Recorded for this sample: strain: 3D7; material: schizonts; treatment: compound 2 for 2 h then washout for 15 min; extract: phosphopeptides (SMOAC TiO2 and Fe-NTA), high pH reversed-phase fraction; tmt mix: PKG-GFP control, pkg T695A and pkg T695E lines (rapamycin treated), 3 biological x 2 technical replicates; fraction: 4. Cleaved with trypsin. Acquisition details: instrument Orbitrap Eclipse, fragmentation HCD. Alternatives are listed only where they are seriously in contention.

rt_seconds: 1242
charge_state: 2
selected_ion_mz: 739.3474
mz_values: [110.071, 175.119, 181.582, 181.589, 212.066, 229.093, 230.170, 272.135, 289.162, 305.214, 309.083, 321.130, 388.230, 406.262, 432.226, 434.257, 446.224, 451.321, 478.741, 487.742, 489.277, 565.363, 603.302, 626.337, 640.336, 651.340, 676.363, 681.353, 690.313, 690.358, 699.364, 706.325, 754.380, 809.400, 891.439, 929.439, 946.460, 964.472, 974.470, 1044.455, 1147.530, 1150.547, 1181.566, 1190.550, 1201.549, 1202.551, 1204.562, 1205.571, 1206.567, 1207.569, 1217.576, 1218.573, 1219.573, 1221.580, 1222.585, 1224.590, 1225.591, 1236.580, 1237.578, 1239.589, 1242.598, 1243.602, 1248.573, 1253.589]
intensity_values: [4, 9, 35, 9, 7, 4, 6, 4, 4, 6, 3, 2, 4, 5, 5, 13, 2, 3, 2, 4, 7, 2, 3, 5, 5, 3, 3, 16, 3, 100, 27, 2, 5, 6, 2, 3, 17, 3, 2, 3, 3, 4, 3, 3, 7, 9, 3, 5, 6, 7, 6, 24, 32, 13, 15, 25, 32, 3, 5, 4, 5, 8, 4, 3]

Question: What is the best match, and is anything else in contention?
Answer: (+304.21)-EHS(+79.97)NHTVNR
Probability correct: 99%

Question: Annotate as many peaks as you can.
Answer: 110.071 immonium H, 175.119 y1, 272.135 y2-NH3, 289.162 y2, 305.214 tag ion, 388.230 y3, 406.262 a1, 434.257 b1, 446.224 b5-H3PO4++, 489.277 y4, 603.302 b8-H3PO4++, 626.337 y5, 640.336 b3-H3PO4, 690.358 precursor-H3PO4++, 754.380 b4-H3PO4, 809.400 y7-H3PO4, 891.439 b5-H3PO4, 946.460 y8-H3PO4